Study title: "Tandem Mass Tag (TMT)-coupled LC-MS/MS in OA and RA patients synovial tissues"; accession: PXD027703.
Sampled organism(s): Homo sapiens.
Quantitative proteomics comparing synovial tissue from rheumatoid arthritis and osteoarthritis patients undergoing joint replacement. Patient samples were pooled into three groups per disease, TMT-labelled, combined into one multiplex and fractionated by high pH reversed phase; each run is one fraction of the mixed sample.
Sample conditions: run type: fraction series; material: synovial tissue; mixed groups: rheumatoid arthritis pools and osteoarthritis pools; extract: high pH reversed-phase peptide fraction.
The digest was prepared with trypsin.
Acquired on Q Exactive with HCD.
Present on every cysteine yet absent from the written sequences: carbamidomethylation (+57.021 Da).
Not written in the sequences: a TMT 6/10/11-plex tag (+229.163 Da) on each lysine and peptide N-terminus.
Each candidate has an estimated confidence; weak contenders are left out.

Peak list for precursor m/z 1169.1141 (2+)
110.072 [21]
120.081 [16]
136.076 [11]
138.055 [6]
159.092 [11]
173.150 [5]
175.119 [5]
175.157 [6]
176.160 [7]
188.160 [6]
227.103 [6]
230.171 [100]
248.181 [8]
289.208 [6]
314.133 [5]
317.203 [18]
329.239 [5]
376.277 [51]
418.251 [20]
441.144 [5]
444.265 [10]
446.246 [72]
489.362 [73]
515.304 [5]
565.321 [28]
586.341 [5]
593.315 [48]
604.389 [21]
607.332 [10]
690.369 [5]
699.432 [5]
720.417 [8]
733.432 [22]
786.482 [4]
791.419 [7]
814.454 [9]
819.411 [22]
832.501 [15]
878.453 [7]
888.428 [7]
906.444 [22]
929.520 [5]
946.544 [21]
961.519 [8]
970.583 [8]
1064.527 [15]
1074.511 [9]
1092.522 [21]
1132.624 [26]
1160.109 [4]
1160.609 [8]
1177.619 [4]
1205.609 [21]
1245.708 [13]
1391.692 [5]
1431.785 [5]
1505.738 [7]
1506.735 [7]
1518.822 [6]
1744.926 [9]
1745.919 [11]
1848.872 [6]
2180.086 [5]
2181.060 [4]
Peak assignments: 376.277: y_1 +K; 489.362: y_2 +L; 604.389: y_3 +D; 733.432: y_4 +E; 832.501: y_5 +V; 946.544: y_6 +N; 1132.624: y_7 +W; 1245.708: y_8 +L; 1431.785: y_9 +W; 1518.822: y_10 +S; 1744.926: y_12 +PE; 317.203: b_1 +S; 446.246: b_2 +E; 593.315: b_3 +F; 690.369: b_4 +P; 819.411: b_5 +E; 906.444: b_6 +S; 1092.522: b_7 +W; 1205.609: b_8 +L; 1391.692: b_9 +W; 1505.738: b_10 +N; 1848.872: b_13 +VED; 929.520: y_6-NH3; 888.428: b_6-H2O; 1074.511: b_7-H2O; 289.208: a_1; 418.251: a_2; 565.321: a_3; 791.419: a_5; 878.453: a_6; 1064.527: a_7; 1177.619: a_8; 1160.109: p-H2O(2+); 1160.609: p-NH3(2+); 227.103: int(PE); 314.133: int(PES); 120.081: imm. F; 159.092: imm. W; 230.171: tag ion; 1506.735: b_10 iso1; 1745.919: y_12 iso1
Shortlist:
* SEFPESWLWNVEDLK, 0.99
PTMs: only the fixed ones | Theoretical neutral mass: 2336.2094 Da | Cleavages seen: 14 of 14 | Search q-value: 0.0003 | Organism: Homo sapiens | Neutral mass: 2336.214 Da